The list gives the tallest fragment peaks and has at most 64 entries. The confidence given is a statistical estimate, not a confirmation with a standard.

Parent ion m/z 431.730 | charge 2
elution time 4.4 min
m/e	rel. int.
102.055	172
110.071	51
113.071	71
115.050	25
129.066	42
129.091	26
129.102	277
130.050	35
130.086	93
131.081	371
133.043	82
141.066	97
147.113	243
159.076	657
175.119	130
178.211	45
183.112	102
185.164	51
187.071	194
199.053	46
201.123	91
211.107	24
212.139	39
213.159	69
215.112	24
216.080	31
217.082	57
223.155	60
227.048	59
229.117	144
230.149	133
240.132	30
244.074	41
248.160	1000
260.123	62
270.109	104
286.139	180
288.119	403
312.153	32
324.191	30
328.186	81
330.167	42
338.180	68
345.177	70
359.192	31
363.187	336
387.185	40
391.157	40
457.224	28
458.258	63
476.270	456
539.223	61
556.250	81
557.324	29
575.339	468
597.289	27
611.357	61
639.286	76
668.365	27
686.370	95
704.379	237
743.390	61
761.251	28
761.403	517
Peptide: TGEVLDTK
Conf.: possible, 50%
Alternative assignments: TGEVIDTK [possible, 50%]
I/L variants: identical fragment masses.
Precursor neutral mass: 861.445 Da
Fragment annotation, assuming the first:
ion	m/z
imm(E)	102.06
y1-H2O	129.10
y1-NH3	130.09
a2	131.08
b2-H2O	141.07
y1	147.11
b2	159.08
int(VL-CO)	185.16
int(GE)	187.07
int(EV-CO)	201.12
int(EV-H2O)	211.11
int(VL)	213.16
int(DT)	217.08
int(EV)	229.12
y2-H2O	230.15
y2	248.16
a3	260.12
b3-H2O	270.11
int(GEV)	286.14
b3	288.12
int(LDT-H2O)	312.15
int(VLD)	328.19
int(LDT)	330.17
y3-H2O	345.18
a4	359.19
y3	363.19
b4	387.19
y4-H2O	458.26
y4	476.27
y5-H2O	557.32
y5	575.34
b6-H2O	597.29
y6-H2O	686.37
y6	704.38
y7-H2O	743.39
y7	761.40

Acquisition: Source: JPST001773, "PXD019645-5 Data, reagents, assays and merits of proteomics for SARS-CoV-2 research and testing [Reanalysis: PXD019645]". The proteins underwent trypsin digestion. Data were collected on Orbitrap Fusion Lumos.